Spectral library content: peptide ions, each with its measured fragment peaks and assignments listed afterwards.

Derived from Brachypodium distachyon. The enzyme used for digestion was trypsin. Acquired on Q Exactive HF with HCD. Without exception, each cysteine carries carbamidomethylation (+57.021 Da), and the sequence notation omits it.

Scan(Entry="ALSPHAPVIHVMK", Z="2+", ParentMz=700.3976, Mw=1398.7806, ms2=[
    (110.0716,22,"imm. H"),
    (115.0870,6),
    (120.0813,6),
    (129.1024,100,"y1-H2O"),
    (130.0867,13,"y1-NH3"),
    (136.0760,14),
    (141.1022,5),
    (147.1128,29,"y1"),
    (157.1339,5,"a2"),
    (159.0922,5),
    (169.0970,7),
    (173.0921,4),
    (173.1286,7),
    (175.1189,18),
    (185.1289,5,"b2"),
    (195.0884,4),
    (198.0890,8),
    (198.1237,5),
    (201.1236,5),
    (209.1038,5),
    (226.1185,17),
    (226.1546,12),
    (227.1026,6),
    (235.1185,10),
    (238.1187,4),
    (244.1308,7),
    (244.1656,38,"a3"),
    (275.2087,4),
    (278.1541,7,"y2"),
    (297.1922,9),
    (301.1871,12),
    (302.6597,16),
    (325.1880,10),
    (338.1812,5),
    (339.2014,6),
    (357.2138,5),
    (372.2640,4),
    (377.1940,7),
    (511.2627,4),
    (512.2883,4,"b10 2+"),
    (514.2784,5,"y4"),
    (516.2903,5,"y9 2+"),
    (564.8193,5,"y10 2+"),
    (574.3556,4),
    (577.3095,4,"b6"),
    (601.3208,14),
    (635.3251,5),
    (636.3183,6),
    (647.8763,7),
    (672.4198,27),
    (673.4125,6),
    (683.3485,5),
    (695.3931,5),
    (752.4252,5),
    (784.4984,13),
    (785.4889,4),
    (823.4857,11,"y7"),
    (824.4759,5),
    (851.4782,5),
    (886.5101,4,"b9"),
    (894.5152,7,"y8"),
    (929.5122,6),
    (970.5742,11),
    (1207.6851,11)
])
Confidence: 0.99

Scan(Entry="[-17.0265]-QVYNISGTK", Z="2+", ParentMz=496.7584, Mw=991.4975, ms2=[
    (118.6638,4),
    (120.0815,11),
    (129.1024,17,"y1-H2O"),
    (130.0868,9,"y1-NH3"),
    (132.9780,7),
    (134.9933,13),
    (136.0758,100,"imm. Y"),
    (136.0871,5),
    (147.1129,7,"y1"),
    (150.9886,53),
    (157.1337,6),
    (157.4375,4),
    (158.4763,4),
    (166.9820,5),
    (175.1191,6),
    (183.1130,32,"a2"),
    (191.7006,4),
    (192.9990,16),
    (203.7941,4),
    (203.8178,4),
    (207.1127,8),
    (210.0253,5),
    (210.1106,12),
    (211.1108,4,"b2"),
    (214.6494,51),
    (214.6753,15),
    (248.1618,7,"y2"),
    (278.1136,15,"internal-YN"),
    (279.4095,4),
    (295.1159,14),
    (302.6374,19),
    (305.1833,14,"y3"),
    (309.1319,4),
    (392.2132,33,"y4"),
    (407.0187,7),
    (443.1901,5),
    (454.9807,11),
    (505.2942,18,"y5"),
    (516.2939,7),
    (520.8920,4),
    (602.3132,5,"y6-NH3"),
    (619.3405,18,"y6"),
    (627.5369,4),
    (691.1860,4),
    (697.7477,4),
    (699.6437,4),
    (932.7799,4)
])
Confidence: 0.99

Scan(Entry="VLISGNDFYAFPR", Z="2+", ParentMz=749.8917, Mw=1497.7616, ms2=[
    (120.0808,15,"imm. F"),
    (129.1024,22),
    (136.0755,17,"imm. Y"),
    (147.1132,10),
    (169.1335,38),
    (171.1126,26),
    (173.1287,26),
    (175.1190,32,"y1"),
    (181.0970,28),
    (183.1494,8),
    (185.1649,73,"a2"),
    (187.1079,7),
    (197.1285,46),
    (199.1078,47),
    (199.1805,8),
    (201.1233,26),
    (211.1438,8),
    (213.1597,87,"b2"),
    (217.1362,7),
    (254.1510,11),
    (258.1461,7,"internal-ISG"),
    (272.1718,20,"y2"),
    (280.1656,48),
    (298.1758,51),
    (302.6576,27),
    (316.1519,11),
    (353.2183,7),
    (369.2516,16),
    (375.2361,9),
    (379.2333,12),
    (395.1936,7),
    (397.2458,7),
    (413.2030,58),
    (419.2402,14,"y3"),
    (428.2511,8),
    (484.2748,11),
    (488.3194,44),
    (490.2775,15,"y4"),
    (494.2581,10),
    (498.2782,11),
    (512.2714,46),
    (581.2903,7),
    (603.3498,19),
    (653.3445,14,"y5"),
    (680.3618,10),
    (700.3953,27),
    (702.4142,36),
    (800.4119,19,"y6"),
    (801.4901,29),
    (802.4766,9),
    (888.5150,100),
    (898.4920,7),
    (987.5821,39),
    (995.5648,13),
    (996.5427,8),
    (1029.4849,8,"y8"),
    (1086.4928,22,"y9"),
    (1102.6108,88),
    (1173.5332,61,"y10"),
    (1201.6824,41),
    (1203.6669,11),
    (1286.6179,19,"y11"),
    (1287.6208,22,"y11 isotope"),
    (1302.7289,47)
])
Confidence: 0.99